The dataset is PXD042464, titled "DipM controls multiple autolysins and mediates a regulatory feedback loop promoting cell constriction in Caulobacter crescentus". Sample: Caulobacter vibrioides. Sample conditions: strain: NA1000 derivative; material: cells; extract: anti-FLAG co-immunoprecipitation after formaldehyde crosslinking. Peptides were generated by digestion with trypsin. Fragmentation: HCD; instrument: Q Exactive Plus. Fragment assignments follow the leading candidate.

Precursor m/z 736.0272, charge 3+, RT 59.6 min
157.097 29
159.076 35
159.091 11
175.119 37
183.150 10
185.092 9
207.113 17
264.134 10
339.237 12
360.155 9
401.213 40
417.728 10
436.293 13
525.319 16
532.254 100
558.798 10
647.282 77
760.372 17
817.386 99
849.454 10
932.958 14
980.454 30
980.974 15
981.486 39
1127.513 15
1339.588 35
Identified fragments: 175.119 [y1], 401.213 [y3], 532.254 [y4], 647.282 [y5], 760.372 [y6], 817.386 [y7], 980.454 [y8], 1127.513 [y9], 1339.588 [y11], 980.974 [y16^2+], 159.076 [b2], 849.454 [b8-H2O], 157.097 [internal SP-CO], 185.092 [internal SP], 339.237 [internal PIK], 360.155 [internal PDF], 436.293 [internal PPIK], 525.319 [internal PIKW], 159.091 [imm(W)]
Top candidate: SASPPIKWPDFYGIDMPER
Conf.: high, 99%
Alternatives: none
Modified residues: none; Elemental formula: C102H148N24O29S; Calculated monoisotopic mass: 2205.0565 Da; Bond coverage: 11 of 18; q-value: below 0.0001; Protein match: Amidophosphoribosyltransferase (purF, A0A0H3C8U0); Protein positions: 400-418; Taxon: Caulobacter vibrioides